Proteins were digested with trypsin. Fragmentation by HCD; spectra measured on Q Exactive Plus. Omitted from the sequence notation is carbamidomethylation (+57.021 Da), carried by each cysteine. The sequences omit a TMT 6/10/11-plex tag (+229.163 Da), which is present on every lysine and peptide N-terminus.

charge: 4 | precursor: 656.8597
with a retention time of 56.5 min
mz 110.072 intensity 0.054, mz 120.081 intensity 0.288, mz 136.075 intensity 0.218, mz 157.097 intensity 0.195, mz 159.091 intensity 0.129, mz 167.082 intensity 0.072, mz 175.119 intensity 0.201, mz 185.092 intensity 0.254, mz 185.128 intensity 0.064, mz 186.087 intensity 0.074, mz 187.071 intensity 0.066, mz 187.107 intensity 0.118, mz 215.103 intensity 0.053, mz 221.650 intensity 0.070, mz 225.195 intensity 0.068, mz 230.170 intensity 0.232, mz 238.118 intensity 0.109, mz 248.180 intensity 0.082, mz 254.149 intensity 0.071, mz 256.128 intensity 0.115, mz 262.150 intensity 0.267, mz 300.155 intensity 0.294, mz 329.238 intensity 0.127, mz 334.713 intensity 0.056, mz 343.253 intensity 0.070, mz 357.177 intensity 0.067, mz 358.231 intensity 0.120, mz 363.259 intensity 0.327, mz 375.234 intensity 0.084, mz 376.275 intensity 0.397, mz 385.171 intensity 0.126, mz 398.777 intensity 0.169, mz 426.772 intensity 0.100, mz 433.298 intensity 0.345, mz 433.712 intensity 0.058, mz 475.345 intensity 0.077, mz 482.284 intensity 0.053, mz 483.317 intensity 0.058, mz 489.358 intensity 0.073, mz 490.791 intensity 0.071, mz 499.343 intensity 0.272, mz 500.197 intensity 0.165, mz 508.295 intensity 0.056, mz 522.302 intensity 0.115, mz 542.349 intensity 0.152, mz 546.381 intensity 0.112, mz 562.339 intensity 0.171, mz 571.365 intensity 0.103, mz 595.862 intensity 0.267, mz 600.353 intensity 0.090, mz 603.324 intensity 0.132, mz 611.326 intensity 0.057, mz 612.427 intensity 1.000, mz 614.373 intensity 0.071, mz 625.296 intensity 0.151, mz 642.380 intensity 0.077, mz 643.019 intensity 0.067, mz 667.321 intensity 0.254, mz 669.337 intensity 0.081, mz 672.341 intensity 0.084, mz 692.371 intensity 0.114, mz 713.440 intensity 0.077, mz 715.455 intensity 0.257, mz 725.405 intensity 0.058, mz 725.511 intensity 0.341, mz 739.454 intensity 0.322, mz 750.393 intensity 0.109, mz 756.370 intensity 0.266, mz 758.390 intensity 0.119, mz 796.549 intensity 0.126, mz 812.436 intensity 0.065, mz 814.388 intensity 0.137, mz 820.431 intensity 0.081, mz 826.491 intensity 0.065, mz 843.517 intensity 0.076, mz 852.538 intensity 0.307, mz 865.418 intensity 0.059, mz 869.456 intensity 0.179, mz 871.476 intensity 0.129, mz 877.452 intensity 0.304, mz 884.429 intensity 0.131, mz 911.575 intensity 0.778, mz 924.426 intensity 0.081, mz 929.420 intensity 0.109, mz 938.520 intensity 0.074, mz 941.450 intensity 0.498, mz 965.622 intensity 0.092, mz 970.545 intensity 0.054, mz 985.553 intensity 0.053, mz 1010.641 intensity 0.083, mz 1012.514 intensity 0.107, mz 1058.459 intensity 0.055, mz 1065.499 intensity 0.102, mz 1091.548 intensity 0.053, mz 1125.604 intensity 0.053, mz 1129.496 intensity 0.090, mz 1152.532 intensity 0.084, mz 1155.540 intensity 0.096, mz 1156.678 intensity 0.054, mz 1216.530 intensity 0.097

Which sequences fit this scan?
{"LDIPAILVSGGPM[+15.9949]M[+15.9949]VGSYEGK": 0.99}

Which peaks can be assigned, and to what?
136.075 is imm. Y; 230.170 is tag ion; 343.253 is b1; 376.275 is y1; 433.298 is y2; 562.339 is y3; 571.365 is b3; 725.405 is y4; 739.454 is b5; 812.436 is y5; 852.538 is b6; 869.456 is y6; 965.622 is b7

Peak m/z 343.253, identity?
For m/z 343.253, the assignment is b1: the first residue (L), charge 1+.

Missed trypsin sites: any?
No missed sites.

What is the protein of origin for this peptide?
Dihydroxy-acid dehydratase (ilvD, A0A6P1ZKK4), residues 133 to 153.